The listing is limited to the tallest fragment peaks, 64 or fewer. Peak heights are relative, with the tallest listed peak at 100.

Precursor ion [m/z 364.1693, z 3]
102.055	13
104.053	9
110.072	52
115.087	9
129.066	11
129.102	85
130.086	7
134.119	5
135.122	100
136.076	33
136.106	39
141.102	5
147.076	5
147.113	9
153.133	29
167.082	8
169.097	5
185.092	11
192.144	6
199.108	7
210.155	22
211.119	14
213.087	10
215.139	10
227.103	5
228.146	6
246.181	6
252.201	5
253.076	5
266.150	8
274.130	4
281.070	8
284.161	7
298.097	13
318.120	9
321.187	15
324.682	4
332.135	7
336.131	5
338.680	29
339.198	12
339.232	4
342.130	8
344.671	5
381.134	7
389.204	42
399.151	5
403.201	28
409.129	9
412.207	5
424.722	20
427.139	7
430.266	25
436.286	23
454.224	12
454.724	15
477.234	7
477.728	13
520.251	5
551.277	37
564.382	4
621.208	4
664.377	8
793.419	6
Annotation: Imm-E 102.055; Imm-H 110.072; y1-H2O 135.122; y1-NH3 136.106; y1 153.133; y2-H2O 192.144; y2 210.155; a2 215.139; y3-H2O 321.187; y3 339.198; int. PDE 342.130; y6++ 344.671; int. PDEG 399.151; int. EC[Carbamidomethyl]H-H2O 409.129; int. EC[Carbamidomethyl]H 427.139; y4 454.224; y5 551.277
Top candidate: IEC[Carbamidomethyl]HPDEGK[Label:13C(6)] (confident, 99%)
Modifications: carbamidomethylation on C3 and a heavy SILAC label on K9
Monoisotopic mass: 1089.4856 Da
Matched intensity: 40%
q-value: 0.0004
Protein: Mucin-2 (Muc2, Q80Z19)
Location: 1217-1225
Protein's organism: Mus musculus

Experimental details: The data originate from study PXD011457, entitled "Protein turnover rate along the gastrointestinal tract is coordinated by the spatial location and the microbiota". The sample material stems from Mus musculus. The sample: treatment: germ-free. Enzyme used for proteolysis: trypsin. The experiment used HCD for fragmentation.